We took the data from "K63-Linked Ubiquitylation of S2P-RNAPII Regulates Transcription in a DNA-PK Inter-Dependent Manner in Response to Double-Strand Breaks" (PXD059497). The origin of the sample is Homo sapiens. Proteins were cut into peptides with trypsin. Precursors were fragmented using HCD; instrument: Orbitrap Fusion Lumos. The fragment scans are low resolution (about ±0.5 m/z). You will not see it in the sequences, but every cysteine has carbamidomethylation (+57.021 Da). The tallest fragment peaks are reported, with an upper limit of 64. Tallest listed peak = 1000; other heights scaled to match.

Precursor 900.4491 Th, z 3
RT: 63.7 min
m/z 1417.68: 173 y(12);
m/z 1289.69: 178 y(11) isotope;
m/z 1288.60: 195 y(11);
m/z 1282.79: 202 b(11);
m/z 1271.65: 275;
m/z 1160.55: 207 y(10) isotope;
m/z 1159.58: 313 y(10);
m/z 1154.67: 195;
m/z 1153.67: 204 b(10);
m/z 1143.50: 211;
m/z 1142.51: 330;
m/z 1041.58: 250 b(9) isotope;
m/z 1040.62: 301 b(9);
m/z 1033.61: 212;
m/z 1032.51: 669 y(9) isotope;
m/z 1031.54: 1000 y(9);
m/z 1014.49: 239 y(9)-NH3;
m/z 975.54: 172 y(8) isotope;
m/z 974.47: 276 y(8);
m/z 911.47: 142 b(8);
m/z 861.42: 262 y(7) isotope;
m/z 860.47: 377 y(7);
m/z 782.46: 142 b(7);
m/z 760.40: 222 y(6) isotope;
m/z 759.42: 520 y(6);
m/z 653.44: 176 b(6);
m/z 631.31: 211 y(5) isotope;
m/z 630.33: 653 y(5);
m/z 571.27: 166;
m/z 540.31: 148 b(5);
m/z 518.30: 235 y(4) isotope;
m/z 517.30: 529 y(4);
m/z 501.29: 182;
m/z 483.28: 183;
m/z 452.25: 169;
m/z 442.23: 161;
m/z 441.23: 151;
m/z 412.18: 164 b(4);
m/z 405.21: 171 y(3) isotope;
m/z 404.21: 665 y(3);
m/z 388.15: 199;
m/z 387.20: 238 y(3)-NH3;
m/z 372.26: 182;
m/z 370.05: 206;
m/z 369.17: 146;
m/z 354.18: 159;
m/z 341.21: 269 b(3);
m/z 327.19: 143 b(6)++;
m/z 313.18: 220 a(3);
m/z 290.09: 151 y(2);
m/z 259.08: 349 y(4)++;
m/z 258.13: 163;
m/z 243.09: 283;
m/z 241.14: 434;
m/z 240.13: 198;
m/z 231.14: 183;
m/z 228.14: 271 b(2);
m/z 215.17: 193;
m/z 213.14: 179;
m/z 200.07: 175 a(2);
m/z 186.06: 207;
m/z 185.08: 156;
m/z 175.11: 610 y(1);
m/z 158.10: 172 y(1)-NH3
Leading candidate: ARIAQLEEELEEEQGNTELINDR
Est. probability: 90%
Elemental formula: C111H183N33O45
Precursor error: +7.7 ppm
Explained intensity: 69%
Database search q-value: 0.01
Source protein: Myosin-9 (MYH9, P35579)
Specificity: one end was not made by the enzyme
Order taken from the database: A1-R2